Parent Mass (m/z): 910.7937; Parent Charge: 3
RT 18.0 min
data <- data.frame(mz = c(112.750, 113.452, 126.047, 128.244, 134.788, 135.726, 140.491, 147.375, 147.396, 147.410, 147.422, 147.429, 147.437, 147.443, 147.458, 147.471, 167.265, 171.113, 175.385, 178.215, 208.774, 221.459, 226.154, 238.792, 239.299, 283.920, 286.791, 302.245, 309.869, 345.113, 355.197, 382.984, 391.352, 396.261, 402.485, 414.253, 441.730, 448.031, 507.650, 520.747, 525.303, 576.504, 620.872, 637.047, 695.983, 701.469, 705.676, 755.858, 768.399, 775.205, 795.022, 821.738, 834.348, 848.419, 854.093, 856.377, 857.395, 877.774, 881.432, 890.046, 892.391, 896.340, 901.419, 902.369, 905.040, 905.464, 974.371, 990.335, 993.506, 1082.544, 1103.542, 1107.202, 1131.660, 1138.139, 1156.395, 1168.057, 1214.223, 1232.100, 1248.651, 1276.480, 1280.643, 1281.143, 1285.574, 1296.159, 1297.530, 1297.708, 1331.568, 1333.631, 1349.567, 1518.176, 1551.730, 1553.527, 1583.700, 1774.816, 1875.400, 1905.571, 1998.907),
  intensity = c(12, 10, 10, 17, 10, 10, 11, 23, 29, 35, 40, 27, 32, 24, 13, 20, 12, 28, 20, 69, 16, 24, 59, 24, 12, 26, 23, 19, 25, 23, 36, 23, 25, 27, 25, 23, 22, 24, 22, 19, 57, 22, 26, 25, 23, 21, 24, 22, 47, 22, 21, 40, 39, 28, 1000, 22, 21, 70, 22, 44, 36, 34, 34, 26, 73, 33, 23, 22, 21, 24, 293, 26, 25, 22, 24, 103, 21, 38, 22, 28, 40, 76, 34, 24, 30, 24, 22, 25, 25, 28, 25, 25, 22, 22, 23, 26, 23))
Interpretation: VAPKEPVEETDRPSPEPSNEAAKPR
Match probability: 0.90
Alternative assignments: none found
Formula: C116H188N34O42 | Precursor mass error: -1.0 ppm | Matched intensity: 46% | Bond coverage: 7 of 24 | Observed mass: 2729.359 Da | Stretches of unproven order: P6-S14, P15-E16, P17-R25
What each peak is: {"1103.542": "y20 2+", "1168.057": "y21 2+", "1232.100": "y22 2+", "821.738": "y22 3+", "1280.643": "y23 2+", "854.093": "y23 3+", "877.774": "y24 3+", "171.113": "b2", "396.261": "b4", "525.303": "b5", "768.399": "b14 2+", "881.432": "b16 2+", "1281.143": "y23 2+ isotope"}

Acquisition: The sample: run type: standard. Fragment ions were generated by HCD. No biological sample was used; the peptides were synthesised.